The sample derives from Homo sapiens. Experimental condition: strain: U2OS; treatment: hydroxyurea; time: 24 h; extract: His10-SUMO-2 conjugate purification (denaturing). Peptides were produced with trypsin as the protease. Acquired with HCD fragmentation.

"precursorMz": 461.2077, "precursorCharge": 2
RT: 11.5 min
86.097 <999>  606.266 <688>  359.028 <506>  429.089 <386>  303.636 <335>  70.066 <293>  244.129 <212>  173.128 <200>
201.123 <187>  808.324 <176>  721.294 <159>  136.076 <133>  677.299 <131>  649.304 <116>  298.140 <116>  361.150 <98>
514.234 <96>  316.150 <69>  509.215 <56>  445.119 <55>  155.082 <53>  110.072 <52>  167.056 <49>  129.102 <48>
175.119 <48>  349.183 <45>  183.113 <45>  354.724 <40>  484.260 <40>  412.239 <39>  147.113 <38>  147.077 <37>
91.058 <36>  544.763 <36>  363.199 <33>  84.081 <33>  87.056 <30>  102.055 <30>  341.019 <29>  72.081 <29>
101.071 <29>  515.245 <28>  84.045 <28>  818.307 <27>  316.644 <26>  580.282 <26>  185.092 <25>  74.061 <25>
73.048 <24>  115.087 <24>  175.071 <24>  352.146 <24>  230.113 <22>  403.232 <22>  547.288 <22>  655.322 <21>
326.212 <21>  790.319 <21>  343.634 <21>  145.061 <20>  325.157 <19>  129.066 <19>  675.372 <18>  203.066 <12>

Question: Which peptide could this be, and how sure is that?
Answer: LSDPC[Carbamidomethyl]SSR
Certainty: 99%

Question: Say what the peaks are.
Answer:
70.066  imm. P
86.097  imm. L/I
147.077  int(SS-CO)
173.128  a(2)+
175.071  int(SS)
175.119  y(1)+
183.113  b(2)-H2O+
201.123  b(2)+
203.066  int(SD)
298.140  b(3)-H2O+
303.636  y(5)++
316.150  b(3)+
349.183  y(3)+
352.146  y(6)-H2O++
361.150  y(6)++
509.215  y(4)+
606.266  y(5)+
721.294  y(6)+
790.319  y(7)-H2O+
808.324  y(7)+

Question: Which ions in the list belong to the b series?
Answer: b2 and b3.

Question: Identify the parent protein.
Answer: NK-tumor recognition protein (NKTR, P30414), residues 389 to 396.

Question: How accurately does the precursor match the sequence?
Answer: By calculation the m/z is 461.2084, which means an error of -1.4 ppm.

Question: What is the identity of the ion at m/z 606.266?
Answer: The peak at m/z 606.266 is the ion y(5)+, which here means the last 5 residues (PCSSR), charge 1+.